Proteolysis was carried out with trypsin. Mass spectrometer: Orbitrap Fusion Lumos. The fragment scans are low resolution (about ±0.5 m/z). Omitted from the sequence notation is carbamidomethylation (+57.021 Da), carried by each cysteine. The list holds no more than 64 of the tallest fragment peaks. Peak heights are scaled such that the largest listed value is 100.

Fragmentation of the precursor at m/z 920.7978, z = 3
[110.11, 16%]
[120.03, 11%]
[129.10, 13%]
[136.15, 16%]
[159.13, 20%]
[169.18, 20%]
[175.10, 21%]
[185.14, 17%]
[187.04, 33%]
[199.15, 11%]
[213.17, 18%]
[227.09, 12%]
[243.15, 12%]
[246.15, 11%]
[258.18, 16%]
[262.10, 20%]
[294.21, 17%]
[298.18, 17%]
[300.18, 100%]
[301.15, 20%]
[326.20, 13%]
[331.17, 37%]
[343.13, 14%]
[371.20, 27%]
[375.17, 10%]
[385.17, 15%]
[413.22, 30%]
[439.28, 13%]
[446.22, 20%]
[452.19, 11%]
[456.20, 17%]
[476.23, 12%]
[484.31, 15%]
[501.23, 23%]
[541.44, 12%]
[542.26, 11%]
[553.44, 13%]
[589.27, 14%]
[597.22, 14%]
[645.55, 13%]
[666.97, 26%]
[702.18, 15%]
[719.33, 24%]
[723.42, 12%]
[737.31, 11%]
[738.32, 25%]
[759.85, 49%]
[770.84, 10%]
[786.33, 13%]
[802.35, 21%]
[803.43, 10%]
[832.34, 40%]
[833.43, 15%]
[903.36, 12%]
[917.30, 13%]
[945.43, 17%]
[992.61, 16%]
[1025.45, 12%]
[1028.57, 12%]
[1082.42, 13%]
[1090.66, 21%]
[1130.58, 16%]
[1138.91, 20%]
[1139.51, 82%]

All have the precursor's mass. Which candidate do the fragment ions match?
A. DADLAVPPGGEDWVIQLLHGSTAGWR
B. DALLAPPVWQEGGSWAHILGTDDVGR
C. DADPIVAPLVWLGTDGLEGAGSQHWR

The answer is B.

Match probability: 99%
Matched peaks: imm(H) 110.11 | imm(W) 159.13 | y1 175.10 | b2 187.04 | b3 300.18 | y3 331.17 | b4 413.22 | y4 446.22 | b5 484.31 | y7 719.33 | y21(3+) 759.85 | y15(2+) 770.84 | y8 832.34 | y8 13C 833.43 | y9 945.43 | y18(2+) 992.61 | y20(2+) 1090.66 | y21(2+) 1139.51